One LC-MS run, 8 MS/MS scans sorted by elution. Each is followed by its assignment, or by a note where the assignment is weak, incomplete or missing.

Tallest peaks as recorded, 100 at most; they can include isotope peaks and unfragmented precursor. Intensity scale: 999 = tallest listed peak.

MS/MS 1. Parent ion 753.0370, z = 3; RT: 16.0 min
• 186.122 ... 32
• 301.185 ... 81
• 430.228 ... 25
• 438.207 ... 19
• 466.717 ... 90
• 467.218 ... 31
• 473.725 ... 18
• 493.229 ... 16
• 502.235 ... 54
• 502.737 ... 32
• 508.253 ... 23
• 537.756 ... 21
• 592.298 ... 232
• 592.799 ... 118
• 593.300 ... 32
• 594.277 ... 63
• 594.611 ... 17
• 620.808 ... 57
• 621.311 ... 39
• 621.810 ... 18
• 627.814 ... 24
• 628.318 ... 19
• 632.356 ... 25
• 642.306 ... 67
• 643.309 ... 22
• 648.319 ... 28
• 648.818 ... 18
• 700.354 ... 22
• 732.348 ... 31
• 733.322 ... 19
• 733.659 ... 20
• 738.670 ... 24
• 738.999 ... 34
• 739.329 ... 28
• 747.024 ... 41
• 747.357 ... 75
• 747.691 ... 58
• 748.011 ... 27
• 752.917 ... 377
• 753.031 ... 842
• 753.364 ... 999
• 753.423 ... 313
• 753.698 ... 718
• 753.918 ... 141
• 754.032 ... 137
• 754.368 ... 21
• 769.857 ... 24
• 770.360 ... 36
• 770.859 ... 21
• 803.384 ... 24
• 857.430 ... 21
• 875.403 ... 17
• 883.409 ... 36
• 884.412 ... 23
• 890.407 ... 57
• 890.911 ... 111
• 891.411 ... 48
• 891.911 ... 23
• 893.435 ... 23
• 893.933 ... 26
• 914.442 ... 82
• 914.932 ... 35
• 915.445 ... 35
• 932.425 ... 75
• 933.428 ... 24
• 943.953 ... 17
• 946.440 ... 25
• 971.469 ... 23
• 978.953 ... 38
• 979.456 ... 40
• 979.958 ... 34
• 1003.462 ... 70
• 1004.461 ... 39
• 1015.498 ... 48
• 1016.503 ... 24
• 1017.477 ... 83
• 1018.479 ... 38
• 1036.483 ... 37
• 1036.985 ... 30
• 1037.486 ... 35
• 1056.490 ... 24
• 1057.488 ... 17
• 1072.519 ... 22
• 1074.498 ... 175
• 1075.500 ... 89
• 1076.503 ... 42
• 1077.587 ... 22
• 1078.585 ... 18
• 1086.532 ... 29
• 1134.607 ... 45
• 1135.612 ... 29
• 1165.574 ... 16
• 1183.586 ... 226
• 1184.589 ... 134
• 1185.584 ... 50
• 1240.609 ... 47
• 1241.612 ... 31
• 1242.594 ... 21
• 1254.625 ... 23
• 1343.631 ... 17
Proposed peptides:
1. K[Carbamidomethyl]GEGTTTAEAAPATGSKPDEPGK - 0.50
2. [Carbamidomethyl]-KGEGTTTAEAAPATGSKPDEPGK - 0.25
These differ only in where the modification sits.
Neutral mass: 2256.089 Da
Fragment ions, assuming the first:
m/z 753.364: precursor+++ 13C
m/z 753.031: precursor+++
m/z 753.698: precursor+++ 13C2
m/z 592.298: y12++
m/z 1183.586: y12
m/z 1074.498: b11
m/z 754.032: precursor+++ 13C3
m/z 1184.589: y12 13C
m/z 592.799: y12++ 13C
m/z 466.717: b9++
m/z 1075.500: b11 13C
m/z 914.442: y9
m/z 301.185: y3
m/z 747.357: precursor-NH3+++
m/z 932.425: b9
m/z 1003.462: b10
m/z 642.306: y6
m/z 747.691: precursor-NH3+++ 13C
m/z 502.235: b10++
m/z 1185.584: y12 13C2
m/z 1015.498: y10
m/z 1076.503: b11 13C2
m/z 747.024: precursor-H2O+++
m/z 979.456: b20++ 13C
m/z 1004.461: b10 13C
m/z 978.953: b20++
m/z 1036.483: y22++
m/z 1037.486: y22++ 13C2
m/z 915.445: y9 13C
m/z 979.958: b20++ 13C2
m/z 186.122: y2-H2O
m/z 502.737: b10++ 13C
m/z 593.300: y12++ 13C2
m/z 467.218: b9++ 13C
m/z 732.348: b7
m/z 1036.985: y22++ 13C
m/z 1086.532: y11
m/z 430.228: y4
m/z 1016.503: y10 13C
m/z 1056.490: b11-H2O
m/z 933.428: b9 13C
m/z 627.814: y13++
m/z 803.384: b8
m/z 508.253: y10++
m/z 1254.625: y13
m/z 643.309: y6 13C
m/z 537.756: b11++
m/z 1242.594: b13
m/z 857.430: y8
m/z 628.318: y13++ 13C
m/z 1057.488: b11-H2O 13C
m/z 1343.631: b14
m/z 1165.574: y12-H2O
m/z 493.229: b10-H2O++

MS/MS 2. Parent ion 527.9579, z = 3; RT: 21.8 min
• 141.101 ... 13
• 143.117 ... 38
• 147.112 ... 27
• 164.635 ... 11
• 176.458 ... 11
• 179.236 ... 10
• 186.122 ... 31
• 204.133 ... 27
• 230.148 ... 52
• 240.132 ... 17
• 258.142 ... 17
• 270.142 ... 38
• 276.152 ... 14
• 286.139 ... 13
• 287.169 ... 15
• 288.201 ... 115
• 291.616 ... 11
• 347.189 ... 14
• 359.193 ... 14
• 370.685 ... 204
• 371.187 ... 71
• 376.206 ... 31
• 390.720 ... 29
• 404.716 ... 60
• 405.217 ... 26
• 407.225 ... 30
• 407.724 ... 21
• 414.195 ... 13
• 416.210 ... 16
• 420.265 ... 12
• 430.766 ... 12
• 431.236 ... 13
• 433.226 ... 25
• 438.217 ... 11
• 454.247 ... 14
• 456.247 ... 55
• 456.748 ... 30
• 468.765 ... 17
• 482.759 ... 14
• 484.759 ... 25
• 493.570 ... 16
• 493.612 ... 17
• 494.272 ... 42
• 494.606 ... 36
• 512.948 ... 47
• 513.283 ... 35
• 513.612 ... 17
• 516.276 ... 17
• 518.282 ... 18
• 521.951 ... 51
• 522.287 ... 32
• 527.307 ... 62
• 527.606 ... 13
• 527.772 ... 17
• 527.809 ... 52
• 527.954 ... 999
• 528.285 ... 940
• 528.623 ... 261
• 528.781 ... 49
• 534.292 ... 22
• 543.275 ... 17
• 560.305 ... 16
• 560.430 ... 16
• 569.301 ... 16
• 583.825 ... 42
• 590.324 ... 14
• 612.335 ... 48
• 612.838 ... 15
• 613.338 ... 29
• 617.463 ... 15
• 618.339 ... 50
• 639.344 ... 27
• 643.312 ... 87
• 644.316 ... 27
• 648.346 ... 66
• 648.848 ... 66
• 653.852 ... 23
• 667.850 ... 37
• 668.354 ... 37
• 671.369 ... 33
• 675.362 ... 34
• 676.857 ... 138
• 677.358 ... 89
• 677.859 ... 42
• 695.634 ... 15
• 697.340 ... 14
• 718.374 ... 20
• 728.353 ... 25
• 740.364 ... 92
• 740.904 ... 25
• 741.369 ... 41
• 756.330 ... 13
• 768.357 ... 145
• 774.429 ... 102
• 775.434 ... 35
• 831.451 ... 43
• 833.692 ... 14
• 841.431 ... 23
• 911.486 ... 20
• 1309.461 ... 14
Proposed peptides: unknown
Neutral mass: 1580.852 Da

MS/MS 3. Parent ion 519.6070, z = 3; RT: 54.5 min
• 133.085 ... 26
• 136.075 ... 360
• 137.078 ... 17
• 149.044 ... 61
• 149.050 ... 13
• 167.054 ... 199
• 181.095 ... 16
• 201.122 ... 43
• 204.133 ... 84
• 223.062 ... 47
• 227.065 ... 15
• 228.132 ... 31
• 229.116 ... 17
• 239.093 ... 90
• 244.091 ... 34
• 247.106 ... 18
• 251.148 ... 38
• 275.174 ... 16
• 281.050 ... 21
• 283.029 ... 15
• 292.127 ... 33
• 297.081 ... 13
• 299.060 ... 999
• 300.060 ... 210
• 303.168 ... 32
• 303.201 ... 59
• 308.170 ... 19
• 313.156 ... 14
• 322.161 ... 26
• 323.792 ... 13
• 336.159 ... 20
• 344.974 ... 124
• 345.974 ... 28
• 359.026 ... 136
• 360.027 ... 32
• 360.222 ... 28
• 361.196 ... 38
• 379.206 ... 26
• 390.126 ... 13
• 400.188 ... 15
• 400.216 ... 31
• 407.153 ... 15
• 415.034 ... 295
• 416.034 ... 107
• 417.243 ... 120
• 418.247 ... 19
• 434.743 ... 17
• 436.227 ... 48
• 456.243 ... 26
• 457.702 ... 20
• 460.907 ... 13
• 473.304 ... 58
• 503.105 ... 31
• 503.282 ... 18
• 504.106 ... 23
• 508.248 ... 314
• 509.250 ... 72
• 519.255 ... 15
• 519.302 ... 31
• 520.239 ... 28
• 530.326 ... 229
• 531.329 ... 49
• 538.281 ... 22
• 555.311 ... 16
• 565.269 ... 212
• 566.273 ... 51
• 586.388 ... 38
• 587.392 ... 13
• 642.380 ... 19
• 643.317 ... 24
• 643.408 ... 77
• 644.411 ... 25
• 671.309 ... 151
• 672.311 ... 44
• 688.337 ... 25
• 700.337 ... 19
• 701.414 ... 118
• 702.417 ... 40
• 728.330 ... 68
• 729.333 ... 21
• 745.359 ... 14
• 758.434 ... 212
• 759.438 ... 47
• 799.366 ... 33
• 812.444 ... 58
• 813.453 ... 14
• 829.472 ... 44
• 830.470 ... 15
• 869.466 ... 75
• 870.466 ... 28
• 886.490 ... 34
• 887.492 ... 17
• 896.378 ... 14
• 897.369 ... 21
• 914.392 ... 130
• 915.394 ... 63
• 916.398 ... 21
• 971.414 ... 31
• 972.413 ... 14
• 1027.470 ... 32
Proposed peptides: unknown
Neutral mass: 1555.799 Da

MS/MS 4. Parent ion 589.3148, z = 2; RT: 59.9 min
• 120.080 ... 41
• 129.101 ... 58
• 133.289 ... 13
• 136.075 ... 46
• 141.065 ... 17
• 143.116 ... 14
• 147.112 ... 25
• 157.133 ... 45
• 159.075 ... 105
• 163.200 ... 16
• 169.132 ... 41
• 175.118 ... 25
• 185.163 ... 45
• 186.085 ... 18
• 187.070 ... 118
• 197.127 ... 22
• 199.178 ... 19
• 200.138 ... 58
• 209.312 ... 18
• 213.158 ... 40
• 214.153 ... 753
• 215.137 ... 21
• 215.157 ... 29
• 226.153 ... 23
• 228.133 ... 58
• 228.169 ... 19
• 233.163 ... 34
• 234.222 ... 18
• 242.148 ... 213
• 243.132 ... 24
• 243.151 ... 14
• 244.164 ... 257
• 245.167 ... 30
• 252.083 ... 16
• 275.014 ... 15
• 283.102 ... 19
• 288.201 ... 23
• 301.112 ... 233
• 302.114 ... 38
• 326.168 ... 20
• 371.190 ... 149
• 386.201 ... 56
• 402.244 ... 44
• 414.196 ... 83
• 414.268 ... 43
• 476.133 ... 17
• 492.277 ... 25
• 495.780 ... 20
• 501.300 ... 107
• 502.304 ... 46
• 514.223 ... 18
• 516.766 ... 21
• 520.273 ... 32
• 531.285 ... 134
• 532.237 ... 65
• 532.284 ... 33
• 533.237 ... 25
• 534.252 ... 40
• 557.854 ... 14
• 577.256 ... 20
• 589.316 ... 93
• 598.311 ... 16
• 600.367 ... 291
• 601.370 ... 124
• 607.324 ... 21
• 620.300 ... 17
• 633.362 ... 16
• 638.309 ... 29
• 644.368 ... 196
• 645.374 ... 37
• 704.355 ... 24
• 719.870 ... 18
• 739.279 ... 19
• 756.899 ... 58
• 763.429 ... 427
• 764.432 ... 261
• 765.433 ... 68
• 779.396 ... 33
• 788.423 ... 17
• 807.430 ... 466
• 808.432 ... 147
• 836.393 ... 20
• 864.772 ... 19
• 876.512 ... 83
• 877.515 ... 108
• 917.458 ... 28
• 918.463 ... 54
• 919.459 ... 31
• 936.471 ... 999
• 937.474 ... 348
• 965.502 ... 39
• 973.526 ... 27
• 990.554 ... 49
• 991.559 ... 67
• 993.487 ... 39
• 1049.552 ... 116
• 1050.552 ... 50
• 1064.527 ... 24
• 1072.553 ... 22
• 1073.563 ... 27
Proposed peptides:
1. [Carbamidomethyl]-ALEYIENLR - 0.85
Calculated mass: 1176.6139 Da | Cleavages seen: 8 of 8 | Protein's organism: Homo sapiens | Neutral mass: 1176.615 Da
Fragment ions:
m/z 936.471: y7
m/z 214.153: a2
m/z 807.430: y6
m/z 937.474: y7 13C
m/z 242.148: b2
m/z 644.368: y5
m/z 371.190: b3
m/z 808.432: y6 13C
m/z 531.285: y4
m/z 1049.552: y8
m/z 228.133: internal-NL
m/z 200.138: internal-NL-CO
m/z 918.463: y7-H2O
m/z 1050.552: y8 13C
m/z 136.075: imm Y
m/z 402.244: y3
m/z 534.252: b4
m/z 645.374: y5 13C
m/z 532.284: y4 13C
m/z 919.459: y7-H2O 13C
m/z 215.157: a2 13C
m/z 175.118: y1
m/z 243.132: internal-LE
m/z 288.201: y2
m/z 215.137: internal-LE-CO
m/z 516.766: y8-NH3++
m/z 243.151: b2 13C

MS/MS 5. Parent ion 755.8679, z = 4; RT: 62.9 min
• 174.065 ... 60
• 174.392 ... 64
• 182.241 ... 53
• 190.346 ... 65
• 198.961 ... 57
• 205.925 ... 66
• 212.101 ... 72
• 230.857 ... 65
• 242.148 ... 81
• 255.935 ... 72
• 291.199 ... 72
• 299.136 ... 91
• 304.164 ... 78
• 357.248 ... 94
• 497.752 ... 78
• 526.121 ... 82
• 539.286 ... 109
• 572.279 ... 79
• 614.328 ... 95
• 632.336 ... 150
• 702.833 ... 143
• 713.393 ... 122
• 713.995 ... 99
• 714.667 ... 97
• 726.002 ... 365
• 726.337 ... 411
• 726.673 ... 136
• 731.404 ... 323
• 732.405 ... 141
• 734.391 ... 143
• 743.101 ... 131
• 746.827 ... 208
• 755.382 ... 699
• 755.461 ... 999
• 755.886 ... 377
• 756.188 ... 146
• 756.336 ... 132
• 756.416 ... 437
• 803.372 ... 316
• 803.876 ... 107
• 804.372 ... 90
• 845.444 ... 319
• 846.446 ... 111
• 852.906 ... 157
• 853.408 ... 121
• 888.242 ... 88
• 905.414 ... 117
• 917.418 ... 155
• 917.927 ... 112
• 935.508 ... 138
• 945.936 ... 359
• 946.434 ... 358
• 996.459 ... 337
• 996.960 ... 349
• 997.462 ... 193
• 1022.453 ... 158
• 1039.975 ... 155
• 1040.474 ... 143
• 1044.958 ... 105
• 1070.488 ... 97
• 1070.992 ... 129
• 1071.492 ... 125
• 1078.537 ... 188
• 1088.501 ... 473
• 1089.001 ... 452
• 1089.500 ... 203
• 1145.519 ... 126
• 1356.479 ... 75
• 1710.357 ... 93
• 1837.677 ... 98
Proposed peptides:
1. [Carbamidomethyl]-KTFPTVNPSTGEVIC[Carbamidomethyl]QVAEGDKEDVDK - 0.15
2. K[Carbamidomethyl]TFPTVNPSTGEVIC[Carbamidomethyl]QVAEGDKEDVDK - 0.10
These differ only in where the modification sits.
Neutral mass: 3019.442 Da
Fragment ions, assuming the first:
m/z 1088.501: y20++
m/z 1089.001: y20++ 13C
m/z 726.337: y20+++ 13C
m/z 726.002: y20+++
m/z 945.936: y17++
m/z 946.434: y17++ 13C
m/z 996.960: y18++ 13C
m/z 996.459: y18++
m/z 731.404: b6
m/z 845.444: b7
m/z 803.372: y14++
m/z 746.827: y13++
m/z 1089.500: y20++ 13C2
m/z 997.462: y18++ 13C2
m/z 852.906: y15++
m/z 1039.975: y19++
m/z 917.418: y16++
m/z 632.336: b5
m/z 1040.474: y19++ 13C
m/z 732.405: b6 13C
m/z 726.673: y20+++ 13C2
m/z 1145.519: y21++
m/z 713.393: b6-H2O
m/z 853.408: y15++ 13C
m/z 905.414: y8
m/z 917.927: y16++ 13C
m/z 846.446: b7 13C
m/z 803.876: y14++ 13C
m/z 614.328: b5-H2O
m/z 804.372: y14++ 13C2
m/z 212.101: internal-NP

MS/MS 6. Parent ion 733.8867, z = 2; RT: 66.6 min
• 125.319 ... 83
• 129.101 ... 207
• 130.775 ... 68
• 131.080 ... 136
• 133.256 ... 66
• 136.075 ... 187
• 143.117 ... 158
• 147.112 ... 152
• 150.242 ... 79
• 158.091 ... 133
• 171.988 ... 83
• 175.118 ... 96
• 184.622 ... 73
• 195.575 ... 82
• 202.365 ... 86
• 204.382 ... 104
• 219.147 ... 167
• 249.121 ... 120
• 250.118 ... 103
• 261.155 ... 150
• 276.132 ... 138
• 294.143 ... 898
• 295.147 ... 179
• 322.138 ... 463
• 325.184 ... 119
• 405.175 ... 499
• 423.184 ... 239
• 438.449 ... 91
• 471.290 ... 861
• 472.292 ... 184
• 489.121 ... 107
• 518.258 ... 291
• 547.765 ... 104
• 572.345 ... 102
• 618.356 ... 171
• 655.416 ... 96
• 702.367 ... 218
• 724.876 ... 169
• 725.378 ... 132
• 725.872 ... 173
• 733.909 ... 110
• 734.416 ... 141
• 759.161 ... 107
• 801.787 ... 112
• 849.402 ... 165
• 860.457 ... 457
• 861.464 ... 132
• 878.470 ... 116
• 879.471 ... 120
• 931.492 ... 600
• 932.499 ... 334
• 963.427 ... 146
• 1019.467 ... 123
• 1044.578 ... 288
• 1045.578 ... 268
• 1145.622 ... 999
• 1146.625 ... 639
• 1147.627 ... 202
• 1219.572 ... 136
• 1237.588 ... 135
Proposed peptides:
1. [Carbamidomethyl]-TYTIANQFPLNK - 0.50
Neutral mass: 1465.759 Da
Fragment ions:
m/z 1145.622: y10
m/z 294.143: a2
m/z 471.290: y4
m/z 1146.625: y10 13C
m/z 931.492: y8
m/z 405.175: b3-H2O
m/z 322.138: b2
m/z 860.457: y7
m/z 932.499: y8 13C
m/z 518.258: b4-H2O
m/z 1044.578: y9
m/z 1045.578: y9 13C
m/z 423.184: b3
m/z 129.101: y1-H2O
m/z 1147.627: y10 13C2
m/z 136.075: imm Y
m/z 472.292: y4 13C
m/z 295.147: a2 13C
m/z 618.356: y5
m/z 724.876: precursor-H2O++
m/z 849.402: b7
m/z 147.112: y1
m/z 261.155: y2
m/z 276.132: internal-QF
m/z 131.080: a1
m/z 725.378: precursor-H2O++ 13C
m/z 861.464: y7 13C
m/z 325.184: internal-PLN

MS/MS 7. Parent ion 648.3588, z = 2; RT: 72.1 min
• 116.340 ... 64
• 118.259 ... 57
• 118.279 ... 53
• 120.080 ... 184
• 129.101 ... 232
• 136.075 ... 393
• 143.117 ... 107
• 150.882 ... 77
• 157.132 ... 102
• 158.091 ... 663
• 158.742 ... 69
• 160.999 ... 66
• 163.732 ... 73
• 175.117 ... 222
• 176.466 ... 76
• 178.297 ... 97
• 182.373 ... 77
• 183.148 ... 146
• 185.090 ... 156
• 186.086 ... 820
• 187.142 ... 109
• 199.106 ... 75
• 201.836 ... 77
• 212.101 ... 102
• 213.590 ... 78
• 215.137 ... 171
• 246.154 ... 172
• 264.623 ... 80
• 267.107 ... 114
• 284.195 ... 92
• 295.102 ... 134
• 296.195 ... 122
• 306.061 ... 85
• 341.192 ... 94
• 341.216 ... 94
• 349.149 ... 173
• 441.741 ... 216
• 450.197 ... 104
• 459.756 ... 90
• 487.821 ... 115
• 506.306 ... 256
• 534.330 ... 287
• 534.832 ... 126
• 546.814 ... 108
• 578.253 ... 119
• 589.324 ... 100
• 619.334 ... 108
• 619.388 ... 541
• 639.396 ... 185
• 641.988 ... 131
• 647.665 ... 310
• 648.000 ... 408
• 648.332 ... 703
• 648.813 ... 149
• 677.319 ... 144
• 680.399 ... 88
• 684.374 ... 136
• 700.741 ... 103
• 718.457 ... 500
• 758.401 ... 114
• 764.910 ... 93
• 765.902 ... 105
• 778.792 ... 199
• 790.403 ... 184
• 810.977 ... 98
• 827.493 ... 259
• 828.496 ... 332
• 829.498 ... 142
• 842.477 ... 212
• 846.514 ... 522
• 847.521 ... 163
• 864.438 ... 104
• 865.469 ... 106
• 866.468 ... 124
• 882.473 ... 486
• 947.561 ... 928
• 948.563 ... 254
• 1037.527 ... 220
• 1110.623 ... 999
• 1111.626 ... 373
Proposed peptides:
1. [Carbamidomethyl]-GAYTQVIFLAR - 0.70
Neutral mass: 1294.703 Da
Fragment ions:
m/z 1110.623: y9
m/z 947.561: y8
m/z 186.086: b2
m/z 158.091: a2
m/z 619.388: y5
m/z 846.514: y7
m/z 718.457: y6
m/z 136.075: imm Y
m/z 1111.626: y9 13C
m/z 506.306: y4
m/z 948.563: y8 13C
m/z 175.117: y1
m/z 790.403: b7
m/z 120.080: imm F
m/z 349.149: b3
m/z 246.154: y2
m/z 847.521: y7 13C
m/z 677.319: b6
m/z 578.253: b5
m/z 546.814: y9-H2O++
m/z 450.197: b4
m/z 341.216: internal-QVI

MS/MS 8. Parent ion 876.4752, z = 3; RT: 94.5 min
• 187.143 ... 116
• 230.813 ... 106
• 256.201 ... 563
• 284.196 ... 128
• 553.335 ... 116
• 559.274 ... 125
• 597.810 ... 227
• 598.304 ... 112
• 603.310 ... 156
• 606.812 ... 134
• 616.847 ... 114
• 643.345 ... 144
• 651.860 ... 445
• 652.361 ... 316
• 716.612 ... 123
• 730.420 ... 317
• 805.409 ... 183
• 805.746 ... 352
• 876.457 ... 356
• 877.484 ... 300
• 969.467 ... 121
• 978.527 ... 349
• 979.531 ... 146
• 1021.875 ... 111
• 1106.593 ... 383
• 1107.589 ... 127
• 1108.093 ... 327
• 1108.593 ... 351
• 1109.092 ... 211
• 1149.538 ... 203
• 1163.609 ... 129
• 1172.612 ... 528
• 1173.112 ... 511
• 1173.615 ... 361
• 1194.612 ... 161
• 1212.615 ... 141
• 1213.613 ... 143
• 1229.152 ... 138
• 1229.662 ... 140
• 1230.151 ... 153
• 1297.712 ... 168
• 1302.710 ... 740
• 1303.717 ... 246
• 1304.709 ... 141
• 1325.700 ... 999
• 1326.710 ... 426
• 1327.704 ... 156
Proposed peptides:
1. [Carbamidomethyl]-LLEGEENRITIPVQTFSNLQIR - 0.30
Neutral mass: 2626.404 Da
Fragment ions:
m/z 1325.700: b11
m/z 1302.710: y11
m/z 256.201: a2
m/z 1172.612: y20++
m/z 1173.112: y20++ 13C
m/z 651.860: y11++
m/z 1326.710: b11 13C
m/z 1106.593: y9
m/z 1173.615: y20++ 13C2
m/z 1108.593: y19++ 13C
m/z 978.527: y8
m/z 1108.093: y19++
m/z 730.420: y6
m/z 652.361: y11++ 13C
m/z 1303.717: y11 13C
m/z 597.810: b10-H2O++
m/z 1109.092: y19++ 13C2
m/z 1297.712: a11
m/z 1194.612: b10-H2O
m/z 1327.704: b11 13C2
m/z 979.531: y8 13C
m/z 643.345: y11-NH3++
m/z 1213.613: b10 13C
m/z 1212.615: b10
m/z 1304.709: y11 13C2
m/z 1229.662: y21++ 13C
m/z 1229.152: y21++
m/z 606.812: b10++
m/z 1163.609: y20-H2O++
m/z 284.196: b2
m/z 1107.589: y9 13C
m/z 598.304: b10-NH3++

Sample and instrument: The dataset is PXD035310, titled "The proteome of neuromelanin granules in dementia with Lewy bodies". In terms of species, the sample is from Homo sapiens. Proteins were subjected to digestion with trypsin. Spectra were acquired by HCD fragmentation; the instrument was Orbitrap Fusion Lumos.